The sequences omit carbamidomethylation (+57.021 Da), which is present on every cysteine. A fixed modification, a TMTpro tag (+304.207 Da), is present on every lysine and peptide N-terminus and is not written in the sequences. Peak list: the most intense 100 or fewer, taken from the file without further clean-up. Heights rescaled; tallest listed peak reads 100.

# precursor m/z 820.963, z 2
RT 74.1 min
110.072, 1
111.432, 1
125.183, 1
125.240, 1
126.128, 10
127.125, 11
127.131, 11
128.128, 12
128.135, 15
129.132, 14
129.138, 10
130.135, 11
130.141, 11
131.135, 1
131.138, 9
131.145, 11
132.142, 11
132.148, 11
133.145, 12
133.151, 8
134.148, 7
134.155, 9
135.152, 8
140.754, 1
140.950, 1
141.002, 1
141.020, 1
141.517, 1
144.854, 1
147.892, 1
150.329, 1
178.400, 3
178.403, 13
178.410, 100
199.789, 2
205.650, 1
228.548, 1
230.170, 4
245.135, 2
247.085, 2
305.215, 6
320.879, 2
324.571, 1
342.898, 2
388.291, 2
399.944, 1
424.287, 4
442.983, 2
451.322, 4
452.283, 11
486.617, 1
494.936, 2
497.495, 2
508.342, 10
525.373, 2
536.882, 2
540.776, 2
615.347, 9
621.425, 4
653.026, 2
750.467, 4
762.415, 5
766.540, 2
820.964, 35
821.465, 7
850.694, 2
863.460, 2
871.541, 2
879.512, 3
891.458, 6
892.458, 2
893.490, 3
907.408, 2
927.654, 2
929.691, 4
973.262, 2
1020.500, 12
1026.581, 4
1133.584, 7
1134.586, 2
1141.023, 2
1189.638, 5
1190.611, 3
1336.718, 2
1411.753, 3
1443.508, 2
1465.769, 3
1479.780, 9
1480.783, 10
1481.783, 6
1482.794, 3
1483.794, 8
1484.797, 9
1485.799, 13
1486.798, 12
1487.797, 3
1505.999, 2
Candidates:
1. FYFEELGK (prob. 99%)
PTMs: only the fixed ones | Calculated mass: 1639.9107 Da | Bonds covered: 7 of 7 | From protein: Polypeptide N-acetylgalactosaminyltransferase 2 (GALNT2, Q10471) | Position in protein: 316-323 | Observed mass: 1639.911 Da
Annotated peaks: 451.322 y1, 508.342 y2, 621.425 y3, 750.467 y4, 879.512 y5, 1026.581 y6, 1189.638 y7, 452.283 b1, 615.347 b2, 762.415 b3, 891.458 b4, 1020.500 b5, 1133.584 b6, 1190.611 b7, 424.287 a1, 863.460 a4, 820.964 parent²⁺, 305.215 tag ion, 126.128 reporter, 127.125 reporter, 127.131 reporter, 128.128 reporter, 128.135 reporter, 129.132 reporter, 129.138 reporter, 130.135 reporter, 130.141 reporter, 131.135 reporter, 131.138 reporter, 131.145 reporter, 132.142 reporter, 132.148 reporter, 133.145 reporter, 133.151 reporter, 134.148 reporter, 134.155 reporter, 135.152 reporter, 821.465 parent²⁺ isotope, 892.458 b4 isotope, 1134.586 b6 isotope

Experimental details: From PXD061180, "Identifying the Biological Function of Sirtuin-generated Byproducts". The sample derives from Homo sapiens. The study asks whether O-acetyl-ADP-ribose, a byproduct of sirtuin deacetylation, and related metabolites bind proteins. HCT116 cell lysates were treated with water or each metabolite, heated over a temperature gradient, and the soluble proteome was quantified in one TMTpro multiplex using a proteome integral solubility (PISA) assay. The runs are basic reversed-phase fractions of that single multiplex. The sample: strain: HCT116; material: cell lysate; extract: soluble fraction after 48-58 °C heat gradient; multiplexed treatments: water control, O-acetyl-ADP-ribose, ADP-ribose, nicotinamide, NAD, AMP (1 mM each). Peptides were generated by digestion with trypsin. How were the spectra acquired? On Orbitrap Fusion Lumos, using HCD.